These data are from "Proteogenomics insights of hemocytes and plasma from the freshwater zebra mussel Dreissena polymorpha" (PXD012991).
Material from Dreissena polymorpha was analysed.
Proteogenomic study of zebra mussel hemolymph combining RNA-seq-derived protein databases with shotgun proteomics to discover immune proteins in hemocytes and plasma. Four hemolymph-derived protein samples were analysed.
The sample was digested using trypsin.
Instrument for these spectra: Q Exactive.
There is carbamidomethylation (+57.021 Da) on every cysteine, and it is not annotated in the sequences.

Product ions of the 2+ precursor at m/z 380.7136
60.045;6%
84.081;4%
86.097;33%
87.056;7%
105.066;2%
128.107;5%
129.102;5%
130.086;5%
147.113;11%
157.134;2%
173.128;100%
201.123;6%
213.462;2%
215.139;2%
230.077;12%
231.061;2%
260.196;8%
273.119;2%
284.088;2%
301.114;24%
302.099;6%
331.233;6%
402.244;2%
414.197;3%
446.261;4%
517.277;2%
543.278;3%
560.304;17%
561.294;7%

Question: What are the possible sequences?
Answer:
1. SINDAIK | 99%

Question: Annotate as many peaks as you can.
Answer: 60.045 a1+, 84.081 immonium K-NH3, 86.097 immonium L/I, 87.056 immonium N, 129.102 y1-H2O+, 130.086 y1-NH3+, 147.113 y1+, 173.128 a2+, 201.123 b2+, 230.077 internal-ND, 260.196 y2+, 301.114 internal-NDA, 331.233 y3+, 414.197 internal-INDA, 446.261 y4+, 543.278 y5-NH3+, 560.304 y5+

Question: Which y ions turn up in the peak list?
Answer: y1, y2, y3, y4 and y5.

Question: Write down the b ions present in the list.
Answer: b2.

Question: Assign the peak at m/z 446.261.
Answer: The ion y4+ accounts for m/z 446.261: the last 4 residues (DAIK), charge 1+.